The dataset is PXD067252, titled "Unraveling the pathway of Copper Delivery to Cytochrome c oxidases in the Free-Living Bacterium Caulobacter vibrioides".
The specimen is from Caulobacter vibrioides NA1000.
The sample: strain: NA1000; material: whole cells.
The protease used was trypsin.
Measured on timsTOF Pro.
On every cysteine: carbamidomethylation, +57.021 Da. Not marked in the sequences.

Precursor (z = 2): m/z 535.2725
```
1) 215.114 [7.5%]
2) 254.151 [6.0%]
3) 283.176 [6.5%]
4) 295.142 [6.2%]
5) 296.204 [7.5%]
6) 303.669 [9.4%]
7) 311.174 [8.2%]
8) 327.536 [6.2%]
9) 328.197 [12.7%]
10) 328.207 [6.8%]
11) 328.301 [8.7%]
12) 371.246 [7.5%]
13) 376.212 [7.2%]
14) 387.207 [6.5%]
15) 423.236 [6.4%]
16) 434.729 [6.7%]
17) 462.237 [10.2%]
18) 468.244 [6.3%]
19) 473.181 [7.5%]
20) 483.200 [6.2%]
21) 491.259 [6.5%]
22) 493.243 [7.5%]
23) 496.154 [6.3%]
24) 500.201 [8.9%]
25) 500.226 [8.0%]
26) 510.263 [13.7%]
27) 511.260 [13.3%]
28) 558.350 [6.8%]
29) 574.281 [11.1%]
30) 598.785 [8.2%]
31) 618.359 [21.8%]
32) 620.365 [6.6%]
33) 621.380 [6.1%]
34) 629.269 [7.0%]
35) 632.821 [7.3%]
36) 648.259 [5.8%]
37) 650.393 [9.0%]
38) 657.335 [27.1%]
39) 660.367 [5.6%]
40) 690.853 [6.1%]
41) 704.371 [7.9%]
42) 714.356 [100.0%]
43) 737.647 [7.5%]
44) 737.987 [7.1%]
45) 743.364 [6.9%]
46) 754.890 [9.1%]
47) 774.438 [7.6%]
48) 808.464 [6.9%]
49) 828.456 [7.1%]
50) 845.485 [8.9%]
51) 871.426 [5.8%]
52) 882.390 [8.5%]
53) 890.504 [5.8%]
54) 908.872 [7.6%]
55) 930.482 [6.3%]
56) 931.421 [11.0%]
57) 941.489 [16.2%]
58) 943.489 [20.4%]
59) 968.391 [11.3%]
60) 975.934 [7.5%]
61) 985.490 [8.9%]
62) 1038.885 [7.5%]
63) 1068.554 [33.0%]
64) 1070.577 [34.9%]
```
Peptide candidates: {"GAGGLGFSFTR": "very strong"}
Mods: none
Molecular formula: C48H72N14O14
Theoretical neutral mass: 1068.5352 Da
Error: -4.5 ppm
Explained intensity: 26%
Protein match: Glucosylceramidase (CCNA_01833, A0A0H3C8X1)
Residues: 104-114
Taxon: Caulobacter vibrioides
Observed mass: 1068.530 Da
Order not shown by the fragments: G1-A2, G3-L5, F9-R11
Marked peaks:
714.356	y6
657.335	y5
941.489	y9
510.263	y4
462.237	y9-18^2+
493.243	y4-17
423.236	y3